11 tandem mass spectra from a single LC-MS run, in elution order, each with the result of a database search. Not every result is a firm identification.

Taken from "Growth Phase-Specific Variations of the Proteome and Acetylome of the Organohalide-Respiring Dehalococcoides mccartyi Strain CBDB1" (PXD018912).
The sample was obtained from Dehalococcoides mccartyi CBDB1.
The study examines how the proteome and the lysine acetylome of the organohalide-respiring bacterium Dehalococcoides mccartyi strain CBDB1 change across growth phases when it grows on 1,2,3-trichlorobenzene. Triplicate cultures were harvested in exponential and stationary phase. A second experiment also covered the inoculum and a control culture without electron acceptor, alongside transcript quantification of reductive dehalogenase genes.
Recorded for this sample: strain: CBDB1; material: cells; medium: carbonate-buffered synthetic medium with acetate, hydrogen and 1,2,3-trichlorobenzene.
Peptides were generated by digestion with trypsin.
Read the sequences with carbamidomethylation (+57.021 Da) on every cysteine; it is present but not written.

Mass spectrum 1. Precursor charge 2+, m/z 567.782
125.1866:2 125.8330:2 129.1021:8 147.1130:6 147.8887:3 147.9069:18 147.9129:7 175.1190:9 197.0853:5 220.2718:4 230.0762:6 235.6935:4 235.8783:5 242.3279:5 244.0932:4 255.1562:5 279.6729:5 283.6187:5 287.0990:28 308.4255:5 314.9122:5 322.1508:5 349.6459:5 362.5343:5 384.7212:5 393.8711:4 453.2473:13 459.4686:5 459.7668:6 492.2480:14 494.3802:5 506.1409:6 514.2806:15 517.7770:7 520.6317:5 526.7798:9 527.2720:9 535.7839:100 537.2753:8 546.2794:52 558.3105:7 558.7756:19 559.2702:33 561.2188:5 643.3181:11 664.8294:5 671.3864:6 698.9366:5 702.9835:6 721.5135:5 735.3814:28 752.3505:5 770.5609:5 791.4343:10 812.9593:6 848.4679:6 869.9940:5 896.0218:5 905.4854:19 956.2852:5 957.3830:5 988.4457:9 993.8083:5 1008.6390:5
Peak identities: y1 147.11; y4 492.25; y6 735.38; y7 848.47; y8 905.49; y8²⁺ 453.25; b2 230.08; b3 287.10; b6 643.32; b9 988.45; y1-H2O 129.10; y6-CH4SO 671.39; p-CH4SO²⁺ 535.78; p-H2O²⁺ 558.78; p-NH3²⁺ 559.27
Peptide candidates:
  (+43.01)-GEGLSRPM(+15.99)TK	0.85
  something unlisted	0.15
Matched intensity: 48%
Bonds covered: 5 of 9
Protein match: Pilin biogenesis protein (pilC, A0A916KN16)

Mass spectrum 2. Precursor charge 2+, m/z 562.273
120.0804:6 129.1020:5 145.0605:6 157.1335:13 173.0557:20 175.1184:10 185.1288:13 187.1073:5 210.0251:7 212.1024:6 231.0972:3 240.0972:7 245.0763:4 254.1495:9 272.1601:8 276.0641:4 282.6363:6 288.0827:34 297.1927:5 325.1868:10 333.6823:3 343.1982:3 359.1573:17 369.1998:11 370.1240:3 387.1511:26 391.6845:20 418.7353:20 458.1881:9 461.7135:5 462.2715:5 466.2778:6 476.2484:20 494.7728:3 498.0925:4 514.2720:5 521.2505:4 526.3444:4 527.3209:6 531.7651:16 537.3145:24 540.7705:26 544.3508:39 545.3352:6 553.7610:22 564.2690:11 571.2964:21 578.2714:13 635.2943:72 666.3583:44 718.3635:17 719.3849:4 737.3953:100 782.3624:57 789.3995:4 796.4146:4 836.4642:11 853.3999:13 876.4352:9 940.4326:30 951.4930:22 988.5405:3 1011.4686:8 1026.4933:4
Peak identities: y1 175.12; y3 466.28; y4 537.31; y5 666.36; y5²⁺ 333.68; y6 737.40; y6²⁺ 369.20; y7 836.46; y7²⁺ 418.74; y8 951.49; y8²⁺ 476.25; b1 173.06; b2 288.08; b3 387.15; b4 458.19; y6-H2O 719.38; a1 145.06; a3 359.16; p-NH3²⁺ 553.76
Peptide candidates:
  (+43.01)-EDVAEAYKR	0.90
Matched intensity: 44%
Bonds covered: 7 of 8
Protein match: Bifunctional purine biosynthesis protein PurH (purH, A0A916KNN0)

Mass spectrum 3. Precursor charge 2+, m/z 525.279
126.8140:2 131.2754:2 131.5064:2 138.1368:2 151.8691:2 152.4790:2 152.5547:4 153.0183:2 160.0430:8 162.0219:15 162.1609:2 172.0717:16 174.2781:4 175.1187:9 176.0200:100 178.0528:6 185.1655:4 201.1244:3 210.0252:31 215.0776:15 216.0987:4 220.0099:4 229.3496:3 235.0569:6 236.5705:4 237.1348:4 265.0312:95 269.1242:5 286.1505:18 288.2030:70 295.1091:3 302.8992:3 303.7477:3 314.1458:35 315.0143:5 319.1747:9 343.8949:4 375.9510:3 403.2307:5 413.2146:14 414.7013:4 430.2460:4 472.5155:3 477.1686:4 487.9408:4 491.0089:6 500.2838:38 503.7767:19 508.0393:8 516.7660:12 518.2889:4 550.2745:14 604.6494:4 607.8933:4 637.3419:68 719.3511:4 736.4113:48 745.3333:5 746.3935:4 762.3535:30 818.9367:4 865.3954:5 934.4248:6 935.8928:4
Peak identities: y1 175.12; y2 288.20; y3 403.23; y4 500.28; y5 637.34; y5²⁺ 319.17; y6 736.41; b2 215.08; b3 314.15; b4 413.21; b5 550.27; b7 762.35; b7-NH3 745.33; a3 286.15; p-NH3²⁺ 516.77; int VH 237.13
Peptide candidates:
  (+43.01)-GNVVHPDLR	0.90
Matched intensity: 47%
Bonds covered: 7 of 8

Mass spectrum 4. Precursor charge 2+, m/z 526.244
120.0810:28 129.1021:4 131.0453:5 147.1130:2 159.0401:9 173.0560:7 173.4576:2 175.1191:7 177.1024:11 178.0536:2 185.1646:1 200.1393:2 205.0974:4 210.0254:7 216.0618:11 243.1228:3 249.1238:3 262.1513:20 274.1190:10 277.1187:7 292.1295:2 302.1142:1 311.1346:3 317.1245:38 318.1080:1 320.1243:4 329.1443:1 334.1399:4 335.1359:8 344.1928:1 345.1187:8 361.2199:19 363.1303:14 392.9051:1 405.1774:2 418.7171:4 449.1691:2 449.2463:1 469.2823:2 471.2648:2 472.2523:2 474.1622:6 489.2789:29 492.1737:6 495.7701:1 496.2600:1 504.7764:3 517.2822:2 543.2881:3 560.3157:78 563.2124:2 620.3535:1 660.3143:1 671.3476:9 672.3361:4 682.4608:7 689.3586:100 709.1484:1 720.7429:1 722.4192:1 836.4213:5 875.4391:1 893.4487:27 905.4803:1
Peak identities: y1 175.12; y2 262.15; y3 361.22; y4 489.28; y5 560.32; y6 689.36; y7 836.42; y7²⁺ 418.72; y8 893.45; b1 159.04; b2 216.06; b3 363.13; b4 492.17; b5 563.21; y3-NH3 344.19; y4-H2O 471.26; y4-NH3 472.25; y5-NH3 543.29; y6-H2O 671.35; y6-NH3 672.34; y8-H2O 875.44; b3-H2O 345.12; b4-H2O 474.16; a1 131.05; a3 335.14; int GF-CO 177.10; int GF 205.10; int FE-CO 249.12; int FE 277.12; int EAQ-H2O 311.13; int EAQ 329.14; int GFE 334.14; int GFEA 405.18; immonium F 120.08
Peptide candidates:
  (+43.01)-DGFEAQVSR	0.90
Matched intensity: 80%
Bonds covered: 8 of 8
Protein match: Uncharacterized protein (cbdbA982, A0A916KML8)

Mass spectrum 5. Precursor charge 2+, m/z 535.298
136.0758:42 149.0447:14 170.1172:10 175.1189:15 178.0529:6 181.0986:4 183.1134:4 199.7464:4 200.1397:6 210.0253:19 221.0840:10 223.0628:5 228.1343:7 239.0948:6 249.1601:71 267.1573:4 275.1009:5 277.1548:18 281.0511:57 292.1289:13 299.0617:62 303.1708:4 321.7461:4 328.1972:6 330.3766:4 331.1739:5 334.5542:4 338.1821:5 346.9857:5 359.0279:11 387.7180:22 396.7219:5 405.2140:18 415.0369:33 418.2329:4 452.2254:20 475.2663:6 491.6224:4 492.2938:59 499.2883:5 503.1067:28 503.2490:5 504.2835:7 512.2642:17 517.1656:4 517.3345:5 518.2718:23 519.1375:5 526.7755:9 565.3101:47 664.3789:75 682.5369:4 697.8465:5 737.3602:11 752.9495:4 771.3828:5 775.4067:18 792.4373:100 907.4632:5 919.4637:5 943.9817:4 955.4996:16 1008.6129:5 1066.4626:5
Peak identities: y1 175.12; y2 338.18; y3 452.23; y4 565.31; y5 664.38; y6 792.44; y6²⁺ 396.72; y7 955.50; b2 277.15; b3 405.21; b4 504.28; y6-NH3 775.41; a2 249.16; int QV-CO 200.14; int QV 228.13; int YQ 292.13; immonium Y 136.08
Peptide candidates:
  LYQVINYR at M+1	0.99
Matched intensity: 47%
Bonds covered: 7 of 7
Protein match: ATP-binding protein, DnaC family (cbdbA512, A0A916KM10)

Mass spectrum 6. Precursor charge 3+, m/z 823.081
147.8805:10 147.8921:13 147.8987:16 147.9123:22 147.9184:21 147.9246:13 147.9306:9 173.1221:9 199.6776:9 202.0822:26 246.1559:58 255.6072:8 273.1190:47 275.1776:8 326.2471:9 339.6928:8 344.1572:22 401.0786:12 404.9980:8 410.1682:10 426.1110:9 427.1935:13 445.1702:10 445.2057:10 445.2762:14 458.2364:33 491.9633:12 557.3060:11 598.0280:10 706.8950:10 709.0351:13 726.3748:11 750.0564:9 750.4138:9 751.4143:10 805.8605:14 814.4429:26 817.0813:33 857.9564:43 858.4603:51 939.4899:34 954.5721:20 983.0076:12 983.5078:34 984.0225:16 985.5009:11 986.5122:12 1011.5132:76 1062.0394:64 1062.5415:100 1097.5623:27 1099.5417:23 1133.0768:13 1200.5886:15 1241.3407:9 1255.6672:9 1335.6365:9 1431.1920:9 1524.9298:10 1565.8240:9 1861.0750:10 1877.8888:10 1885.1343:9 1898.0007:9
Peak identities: y2 246.16; y4 458.24; y5 557.31; y9 954.57; y14²⁺ 706.90; y15²⁺ 750.41; y16²⁺ 814.44; y17²⁺ 857.96; y18²⁺ 939.49; y19²⁺ 983.01; y20²⁺ 1011.51; y21²⁺ 1062.04; y22²⁺ 1097.56; y23²⁺ 1133.08; b2 202.08; b3 273.12; b4 344.16; b5 445.21; b5-H2O 427.19; y17²⁺ M+1 858.46; y19²⁺ M+1 983.51; y21²⁺ M+1 1062.54
Peptide candidates:
  SNAATGSYSQSSSANVGIVKVPDAR at M+1	0.99
Matched intensity: 60%
Bonds covered: 14 of 24
Protein match: GTP-binding protein (cbdbA58, A0A916KL88)

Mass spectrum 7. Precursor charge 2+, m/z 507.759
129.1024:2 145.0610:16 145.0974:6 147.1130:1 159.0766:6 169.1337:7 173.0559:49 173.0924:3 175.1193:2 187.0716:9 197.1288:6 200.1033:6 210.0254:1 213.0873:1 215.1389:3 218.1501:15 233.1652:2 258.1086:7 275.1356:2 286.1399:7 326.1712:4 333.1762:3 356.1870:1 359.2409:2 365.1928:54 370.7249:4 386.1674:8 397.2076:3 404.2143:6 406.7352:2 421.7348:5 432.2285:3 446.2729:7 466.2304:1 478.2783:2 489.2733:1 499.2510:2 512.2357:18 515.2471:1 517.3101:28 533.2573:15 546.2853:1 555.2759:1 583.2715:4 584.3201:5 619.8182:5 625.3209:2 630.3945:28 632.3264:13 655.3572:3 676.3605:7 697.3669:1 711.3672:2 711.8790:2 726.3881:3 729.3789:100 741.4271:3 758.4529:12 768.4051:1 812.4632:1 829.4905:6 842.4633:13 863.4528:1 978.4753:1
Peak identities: y1 147.11; y2 218.15; y3 333.18; y4 404.21; y5 533.26; y6 632.33; y7 729.38; y7²⁺ 365.19; y8 842.46; y8²⁺ 421.73; b1 173.06; b2 286.14; y1-H2O 129.10; y5-H2O 515.25; y7-H2O 711.37; y7-H2O²⁺ 356.19; a1 145.06; p-NH3²⁺ 499.25; int AD-CO 159.08; int PV-CO 169.13; int AD 187.07; int PV 197.13; int ADA 258.11; int PVE 326.17; int PVEA 397.21; int PVEAD 512.24; int PVEADA 583.27
Peptide candidates:
  (+43.01)-ELPVEADAK	0.90
Matched intensity: 68%
Bonds covered: 8 of 8
Protein match: Chaperone protein DnaK (dnaK, Q3ZYV1)

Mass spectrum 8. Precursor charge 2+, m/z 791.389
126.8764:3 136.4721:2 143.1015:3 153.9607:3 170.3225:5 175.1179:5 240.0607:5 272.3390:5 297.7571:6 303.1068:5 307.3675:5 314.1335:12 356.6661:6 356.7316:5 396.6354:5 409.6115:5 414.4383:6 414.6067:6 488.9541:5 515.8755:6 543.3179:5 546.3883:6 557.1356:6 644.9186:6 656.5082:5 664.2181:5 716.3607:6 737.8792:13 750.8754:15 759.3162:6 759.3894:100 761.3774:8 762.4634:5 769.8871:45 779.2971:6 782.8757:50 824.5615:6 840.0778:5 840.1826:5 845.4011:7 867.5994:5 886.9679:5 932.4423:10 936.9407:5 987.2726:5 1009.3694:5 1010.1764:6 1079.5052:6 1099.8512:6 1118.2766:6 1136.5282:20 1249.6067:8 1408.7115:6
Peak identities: y1 175.12; y6 716.36; y7 845.40; y8 932.44; y9 1079.51; y10 1136.53; y11 1249.61; b3-H2O 314.13
Peptide candidates:
  TTEIGFSEADNLQR at M+1	0.90
Matched intensity: 15%
Bonds covered: 7 of 13
Protein match: DNA translocase FtsK (ftsK, A0A916NYK7)

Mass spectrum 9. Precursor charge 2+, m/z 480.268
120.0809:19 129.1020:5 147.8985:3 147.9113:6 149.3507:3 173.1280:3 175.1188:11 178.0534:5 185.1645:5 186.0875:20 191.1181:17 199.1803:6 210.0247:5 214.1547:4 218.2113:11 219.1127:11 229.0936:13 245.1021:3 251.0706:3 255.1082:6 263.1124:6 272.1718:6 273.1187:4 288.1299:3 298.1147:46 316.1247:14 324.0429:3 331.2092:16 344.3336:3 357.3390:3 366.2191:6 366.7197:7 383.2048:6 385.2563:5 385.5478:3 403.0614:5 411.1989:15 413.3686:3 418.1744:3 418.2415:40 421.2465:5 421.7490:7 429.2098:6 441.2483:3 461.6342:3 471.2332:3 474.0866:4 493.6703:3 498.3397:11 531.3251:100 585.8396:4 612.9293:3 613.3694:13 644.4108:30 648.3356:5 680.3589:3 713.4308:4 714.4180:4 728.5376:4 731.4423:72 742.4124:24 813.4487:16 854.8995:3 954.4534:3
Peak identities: y1 175.12; y3 331.21; y4 418.24; y5 531.33; y6 644.41; y7 731.44; b2 229.09; b3 316.12; b4 429.21; y7-H2O 713.43; y7-NH3 714.42; y8-H2O²⁺ 421.25; b3-H2O 298.11; b4-H2O 411.20; a3 288.13
Peptide candidates:
  (+43.01)-GQSILSGVR	0.85
  something unlisted	0.15
Matched intensity: 55%
Bonds covered: 6 of 8
Protein match: 3-phosphoshikimate 1-carboxyvinyltransferase (aroA, Q3ZZI5)

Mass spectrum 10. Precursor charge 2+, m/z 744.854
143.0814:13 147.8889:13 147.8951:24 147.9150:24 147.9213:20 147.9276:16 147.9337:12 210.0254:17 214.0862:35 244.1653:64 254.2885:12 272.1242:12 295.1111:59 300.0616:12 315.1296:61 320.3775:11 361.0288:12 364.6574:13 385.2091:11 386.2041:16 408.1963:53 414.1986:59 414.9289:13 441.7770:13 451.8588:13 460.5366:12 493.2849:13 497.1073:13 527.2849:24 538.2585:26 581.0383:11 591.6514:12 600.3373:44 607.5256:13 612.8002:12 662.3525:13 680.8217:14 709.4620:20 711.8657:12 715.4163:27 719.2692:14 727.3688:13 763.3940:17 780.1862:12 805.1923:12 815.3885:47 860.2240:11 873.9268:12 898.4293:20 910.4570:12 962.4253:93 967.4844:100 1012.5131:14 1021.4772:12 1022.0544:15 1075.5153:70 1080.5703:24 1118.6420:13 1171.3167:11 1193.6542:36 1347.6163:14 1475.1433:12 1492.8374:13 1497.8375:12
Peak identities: y2 244.17; y8 815.39; y8²⁺ 408.20; y9 962.43; y10 1075.52; y10²⁺ 538.26; b1 143.08; b3 315.13; b4 414.20; b5 527.28; y9-CH4SO 898.43; a4 386.20; int GDV 272.12; int GDVI 385.21
Peptide candidates:
  (+43.01)-VGDVIM(+15.99)AGENAEPK	0.40
  something unlisted	0.60

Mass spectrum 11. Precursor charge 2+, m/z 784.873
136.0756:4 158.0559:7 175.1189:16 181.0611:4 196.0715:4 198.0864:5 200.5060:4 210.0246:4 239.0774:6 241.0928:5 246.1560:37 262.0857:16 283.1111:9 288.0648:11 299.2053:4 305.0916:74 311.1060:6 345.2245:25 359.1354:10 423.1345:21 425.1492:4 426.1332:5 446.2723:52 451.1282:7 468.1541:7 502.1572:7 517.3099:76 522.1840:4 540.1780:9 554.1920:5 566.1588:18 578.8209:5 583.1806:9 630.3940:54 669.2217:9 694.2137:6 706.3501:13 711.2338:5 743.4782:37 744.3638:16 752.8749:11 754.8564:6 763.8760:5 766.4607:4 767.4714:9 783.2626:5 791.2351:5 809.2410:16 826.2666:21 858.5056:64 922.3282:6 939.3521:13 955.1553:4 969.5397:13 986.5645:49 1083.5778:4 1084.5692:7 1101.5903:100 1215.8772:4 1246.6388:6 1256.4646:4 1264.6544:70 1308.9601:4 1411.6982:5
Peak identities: y1 175.12; y2 246.16; y3 345.22; y4 446.27; y5 517.31; y6 630.39; y7 743.48; y8 858.51; y9 986.56; y10 1101.59; y11 1264.65; y12 1411.70; y12²⁺ 706.35; b1 158.06; b2 305.09; b3 468.15; b4 583.18; b5 711.23; b6 826.27; b7 939.35; y9-NH3 969.54; y10-H2O 1083.58; y10-NH3 1084.57; y11-H2O 1246.64; b2-CH4SO 241.09; b2-NH3 288.06; b3-NH3 451.13; b4-NH3 566.16; b5-NH3 694.21; b6-NH3 809.24; b7-NH3 922.33; p-CH4SO²⁺ 752.87; int M(+15.99)Y-CO 283.11; int M(+15.99)Y 311.11; int M(+15.99)YD 426.13; int YDQD 522.18; int M(+15.99)YDQ 554.19; immonium Y 136.08
Peptide candidates:
  (+43.01)-NM(+15.99)YDQDLLATVAR	0.65
  something unlisted	0.35